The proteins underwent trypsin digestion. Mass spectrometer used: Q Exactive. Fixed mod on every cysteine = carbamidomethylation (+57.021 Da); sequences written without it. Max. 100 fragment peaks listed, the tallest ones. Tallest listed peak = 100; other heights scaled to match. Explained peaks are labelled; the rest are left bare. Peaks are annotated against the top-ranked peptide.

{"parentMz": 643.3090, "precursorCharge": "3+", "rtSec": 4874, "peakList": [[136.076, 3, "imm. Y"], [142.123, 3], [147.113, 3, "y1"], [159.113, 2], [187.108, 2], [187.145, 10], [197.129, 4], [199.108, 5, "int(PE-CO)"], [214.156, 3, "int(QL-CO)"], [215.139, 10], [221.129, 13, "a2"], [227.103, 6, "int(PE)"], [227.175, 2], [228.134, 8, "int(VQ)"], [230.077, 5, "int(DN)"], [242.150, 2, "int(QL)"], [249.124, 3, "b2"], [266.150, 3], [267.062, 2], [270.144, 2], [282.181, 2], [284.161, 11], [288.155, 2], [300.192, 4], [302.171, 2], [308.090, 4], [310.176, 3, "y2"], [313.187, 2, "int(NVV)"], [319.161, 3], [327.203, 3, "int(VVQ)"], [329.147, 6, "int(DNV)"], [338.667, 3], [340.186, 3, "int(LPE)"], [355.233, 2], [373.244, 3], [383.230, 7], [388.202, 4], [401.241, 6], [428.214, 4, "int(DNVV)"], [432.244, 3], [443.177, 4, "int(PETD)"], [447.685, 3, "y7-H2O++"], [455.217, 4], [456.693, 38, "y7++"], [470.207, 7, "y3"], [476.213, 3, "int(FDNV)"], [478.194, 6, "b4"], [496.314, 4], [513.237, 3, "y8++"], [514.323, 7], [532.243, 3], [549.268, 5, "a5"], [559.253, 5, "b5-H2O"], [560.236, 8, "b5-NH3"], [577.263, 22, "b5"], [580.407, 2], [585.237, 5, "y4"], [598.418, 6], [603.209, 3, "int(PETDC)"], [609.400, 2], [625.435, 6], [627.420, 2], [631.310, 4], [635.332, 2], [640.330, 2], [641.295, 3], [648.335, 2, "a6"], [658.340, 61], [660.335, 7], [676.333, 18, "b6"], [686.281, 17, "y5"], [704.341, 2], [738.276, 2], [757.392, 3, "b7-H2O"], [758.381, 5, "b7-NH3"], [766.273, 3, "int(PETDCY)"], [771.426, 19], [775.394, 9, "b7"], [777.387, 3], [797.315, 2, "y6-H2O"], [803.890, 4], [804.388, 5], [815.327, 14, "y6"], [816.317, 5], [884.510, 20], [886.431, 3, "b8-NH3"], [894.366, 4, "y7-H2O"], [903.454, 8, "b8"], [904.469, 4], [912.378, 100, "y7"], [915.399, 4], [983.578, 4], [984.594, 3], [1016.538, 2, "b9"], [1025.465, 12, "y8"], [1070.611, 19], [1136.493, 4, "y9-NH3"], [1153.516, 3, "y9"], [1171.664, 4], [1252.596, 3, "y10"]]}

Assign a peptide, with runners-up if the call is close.
TFDNVVVQLPETDCYK 0.99

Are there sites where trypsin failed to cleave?
Zero.

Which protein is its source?
Hemelipoglycoprotein, putative (IscW_ISCW021709, B7Q406, Ixodes scapularis), residues 1384 to 1399.

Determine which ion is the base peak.
Ion: y7. m/z: 912.378. Corresponds to the last 7 residues (PETDCYK), charge 1+.

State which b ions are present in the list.
b2, b4, b5, b6, b7, b8 and b9.